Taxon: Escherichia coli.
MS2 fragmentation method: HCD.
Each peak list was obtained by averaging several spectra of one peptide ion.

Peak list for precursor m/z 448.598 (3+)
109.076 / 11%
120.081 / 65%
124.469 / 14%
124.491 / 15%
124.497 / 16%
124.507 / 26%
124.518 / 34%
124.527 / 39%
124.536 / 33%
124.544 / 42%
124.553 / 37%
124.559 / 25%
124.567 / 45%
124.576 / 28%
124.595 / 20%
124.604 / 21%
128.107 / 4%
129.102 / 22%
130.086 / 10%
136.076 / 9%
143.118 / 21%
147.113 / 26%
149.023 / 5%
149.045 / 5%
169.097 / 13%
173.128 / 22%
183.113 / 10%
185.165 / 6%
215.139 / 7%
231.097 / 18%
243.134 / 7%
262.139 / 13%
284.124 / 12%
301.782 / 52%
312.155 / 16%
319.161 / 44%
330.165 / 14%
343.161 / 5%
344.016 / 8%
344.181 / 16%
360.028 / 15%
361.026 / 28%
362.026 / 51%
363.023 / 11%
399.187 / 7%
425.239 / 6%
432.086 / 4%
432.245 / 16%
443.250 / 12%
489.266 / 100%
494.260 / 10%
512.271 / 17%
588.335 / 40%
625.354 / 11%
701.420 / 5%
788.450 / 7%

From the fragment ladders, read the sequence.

The uncharged mass of the precursor at m/z 448.598 (3+) is 1342.772 Da.

y ladder from the C-terminus, baseline water + proton = 19.018:
y1 147.113: +128.095 = K
y2 262.139: +115.026 = D
y3 319.161: +57.022 = G
y4 432.245: +113.084 = L/I
y5 489.266: +57.021 = G
y6 588.335: +99.069 = V
y7 701.420: +113.085 = L/I
y8 788.450: +87.030 = S
End of the y ladder to MH+: 555.33 = an unassigned stretch

b ions, from the N-terminus, starting at a proton (1.007):
b? 330.165: +329.158 = an unassigned stretch
b? 443.250: +113.085 = L/I

Across the two ladders, b 443.250 to the complement of y 788.450: 113.09 = L/I

Combined: (329.158 Da)LLSLVGLGDK. These steps give only the mass of each gap. L = Leu or Ile.

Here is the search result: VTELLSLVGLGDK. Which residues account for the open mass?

329.158 Da is VTE, whose residues add up to 329.159.
Whole peptide: calculated 1342.771 Da, measured 1342.772.

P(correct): 99%
Assignments: 129.102 (y1-H2O); 130.086 (y1-NH3); 147.113 (y1); 173.128 (a2); 183.113 (b2-H2O); 262.139 (y2); 312.155 (b3-H2O); 319.161 (y3); 330.165 (b3); 343.161 (int(GLGD)); 344.181 (int(TEL)); 425.239 (b4-H2O); 432.245 (y4); 443.250 (b4); 489.266 (y5); 588.335 (y6); 625.354 (b6-H2O); 701.420 (y7); 788.450 (y8)